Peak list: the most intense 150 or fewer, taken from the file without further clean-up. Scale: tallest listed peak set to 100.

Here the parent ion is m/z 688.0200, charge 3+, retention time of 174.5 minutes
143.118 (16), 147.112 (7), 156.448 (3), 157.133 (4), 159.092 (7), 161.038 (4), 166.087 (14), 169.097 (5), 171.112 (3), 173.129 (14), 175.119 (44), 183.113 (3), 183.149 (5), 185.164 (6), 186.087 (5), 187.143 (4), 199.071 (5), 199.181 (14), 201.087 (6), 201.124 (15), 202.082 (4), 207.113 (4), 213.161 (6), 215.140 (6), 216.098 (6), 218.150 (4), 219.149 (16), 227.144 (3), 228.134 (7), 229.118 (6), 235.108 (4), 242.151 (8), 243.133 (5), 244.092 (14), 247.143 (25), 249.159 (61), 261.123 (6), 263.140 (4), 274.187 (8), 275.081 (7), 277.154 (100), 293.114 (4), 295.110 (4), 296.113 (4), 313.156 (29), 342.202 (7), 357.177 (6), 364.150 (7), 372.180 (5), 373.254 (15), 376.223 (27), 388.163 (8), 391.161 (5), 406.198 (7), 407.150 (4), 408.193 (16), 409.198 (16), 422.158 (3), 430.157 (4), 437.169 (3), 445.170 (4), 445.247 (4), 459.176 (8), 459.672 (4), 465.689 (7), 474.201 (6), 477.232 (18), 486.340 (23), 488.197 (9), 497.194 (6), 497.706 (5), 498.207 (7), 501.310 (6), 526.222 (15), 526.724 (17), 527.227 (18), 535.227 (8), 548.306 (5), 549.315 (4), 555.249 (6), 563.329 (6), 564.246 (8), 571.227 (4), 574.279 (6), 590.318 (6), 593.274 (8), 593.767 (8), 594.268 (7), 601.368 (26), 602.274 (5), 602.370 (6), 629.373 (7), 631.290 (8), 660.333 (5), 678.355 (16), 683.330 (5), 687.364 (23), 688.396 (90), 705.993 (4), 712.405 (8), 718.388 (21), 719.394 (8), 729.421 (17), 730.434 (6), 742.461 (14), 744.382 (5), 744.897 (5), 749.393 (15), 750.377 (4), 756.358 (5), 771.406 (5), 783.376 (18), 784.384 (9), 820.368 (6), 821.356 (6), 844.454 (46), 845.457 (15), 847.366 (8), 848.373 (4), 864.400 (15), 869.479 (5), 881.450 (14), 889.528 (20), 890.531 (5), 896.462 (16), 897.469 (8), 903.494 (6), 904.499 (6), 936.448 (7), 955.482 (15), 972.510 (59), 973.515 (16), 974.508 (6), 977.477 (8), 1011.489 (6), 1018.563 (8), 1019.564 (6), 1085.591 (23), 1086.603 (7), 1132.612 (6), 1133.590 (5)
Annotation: 175.119 -> y(1), 185.164 -> LV-CO internal, 201.087 -> EA internal, 201.124 -> DL-CO internal, 213.161 -> LV internal, 216.098 -> QD-CO internal, 228.134 -> NL internal, 229.118 -> DL internal, 242.151 -> LQ internal, 244.092 -> QD internal, 249.159 -> a(2), 274.187 -> y(2), 275.081 -> C(cam)N internal, 277.154 -> b(2), 293.114 -> YE internal, 357.177 -> LQD internal, 364.150 -> YEA internal, 373.254 -> y(3), 388.163 -> IC(cam)N internal, 406.198 -> b(3), 474.201 -> EAIC(cam) internal, 477.232 -> b(4), 486.340 -> y(4), 590.318 -> b(5), 601.368 -> y(5), 602.370 -> y(5) isotope, 712.405 -> y(6)-NH3, 729.421 -> y(6), 844.454 -> y(7), 845.457 -> y(7) isotope, 847.366 -> b(7)-NH3, 848.373 -> b(7)-NH3 isotope, 864.400 -> b(7), 955.482 -> y(8)-NH3, 972.510 -> y(8), 973.515 -> y(8) isotope, 977.477 -> b(8), 1085.591 -> y(9), 1086.603 -> y(9) isotope
Putative peptide: LYEAIC(cam)NLLQDQDLVVR
Confidence in the match: probable
Theoretical neutral mass: 2061.0565 Da; Error: -8.9 ppm; Matched intensity: 42%; Bonds covered: 14 of 16; Protein match: Importin-11 (IPO11, Q9UI26); Residues: 516-532; Precursor neutral mass: 2061.038 Da

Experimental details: The sample was prepared from Homo sapiens. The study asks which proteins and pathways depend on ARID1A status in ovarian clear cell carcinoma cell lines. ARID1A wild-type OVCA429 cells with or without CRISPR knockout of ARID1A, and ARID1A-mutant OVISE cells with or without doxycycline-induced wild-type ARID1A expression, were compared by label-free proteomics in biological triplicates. Sample conditions: material: cultured cells; medium: RPMI 1640 with 10% fetal calf serum. Peptide fragmentation: HCD.